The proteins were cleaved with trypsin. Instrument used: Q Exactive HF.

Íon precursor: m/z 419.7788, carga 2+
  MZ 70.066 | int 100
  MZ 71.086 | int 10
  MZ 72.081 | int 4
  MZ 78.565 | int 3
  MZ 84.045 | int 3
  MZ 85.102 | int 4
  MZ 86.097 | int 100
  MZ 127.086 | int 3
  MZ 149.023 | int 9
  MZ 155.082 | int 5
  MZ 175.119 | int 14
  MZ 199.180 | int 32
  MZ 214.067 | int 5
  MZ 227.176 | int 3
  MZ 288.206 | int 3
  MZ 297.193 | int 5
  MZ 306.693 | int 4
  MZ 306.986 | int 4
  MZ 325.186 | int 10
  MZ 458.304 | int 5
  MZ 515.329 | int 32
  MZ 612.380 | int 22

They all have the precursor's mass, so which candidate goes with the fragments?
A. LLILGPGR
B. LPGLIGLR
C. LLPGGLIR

C, that is, LLPGGLIR.

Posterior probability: 99%
Identified fragments:
70.066	P immonium
86.097	L/I immonium
127.086	PG-CO internal
155.082	PG internal
175.119	y1
199.180	a2
227.176	b2
288.206	y2
306.693	y6++
325.186	LPGG internal
458.304	y4
515.329	y5
612.380	y6